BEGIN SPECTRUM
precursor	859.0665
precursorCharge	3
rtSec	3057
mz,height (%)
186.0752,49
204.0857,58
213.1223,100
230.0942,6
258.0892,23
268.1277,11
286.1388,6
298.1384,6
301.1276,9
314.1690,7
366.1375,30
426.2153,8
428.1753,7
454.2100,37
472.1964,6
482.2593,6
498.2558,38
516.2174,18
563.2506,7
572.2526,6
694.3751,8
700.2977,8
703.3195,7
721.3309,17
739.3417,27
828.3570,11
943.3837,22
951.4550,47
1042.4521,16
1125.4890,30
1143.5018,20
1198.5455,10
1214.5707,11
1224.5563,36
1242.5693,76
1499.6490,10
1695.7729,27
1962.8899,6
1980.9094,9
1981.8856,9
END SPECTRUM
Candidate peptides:
1) HYTNPSQDVTVPC[+57.0215]PVPSTPPTPSP	90%
Formula: C113H171N29O38S | Monoisotopic mass: 2574.2061 Da | Error: -11.0 ppm | Share of listed intensity explained: 54% | Cleavages seen: 12 of 23 | Protein: Immunoglobulin heavy constant alpha 1 (IGHA1, P01876) | Location: 89-112 | Species: Homo sapiens | Order not fixed by the main ion series: H1-Y2, T3-N4, P5-S6, P12-C13, P14-V15, P16-T18, P20-P24
Fragment ions:
- 498.2558: y5
- 301.1276: b2
- 516.2174: b4
- 700.2977: b6
- 828.3570: b7
- 943.3837: b8
- 472.1964: b8(2+)
- 1042.4521: b9
- 1143.5018: b10
- 572.2526: b10(2+)
- 1242.5693: b11
- 1499.6490: b13
- 1695.7729: b15
- 1980.9094: b18
- 1125.4890: b10-H2O
- 563.2506: b10-H2O(2+)
- 1224.5563: b11-H2O
- 1962.8899: b18-H2O
- 1214.5707: a11
- 230.0942: internal-PC[+57.0215]-CO
- 258.0892: internal-PC[+57.0215]
- 268.1277: internal-PST-H2O
- 286.1388: internal-PST
- 428.1753: internal-PSQD
- 454.2100: internal-VPC[+57.0215]P
- 482.2593: internal-PVPST

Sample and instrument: This one is from Homo sapiens. Saliva from people presenting with symptoms suggestive of tuberculosis was profiled by label-free shotgun proteomics to find candidate diagnostic protein biomarkers. Eleven confirmed TB cases were age-matched with eleven patients with other respiratory diseases, and pooled TB and non-TB samples were also run. The sample: material: saliva. The digestion used trypsin. The instrument in this experiment was Q Exactive; ions were fragmented by HCD.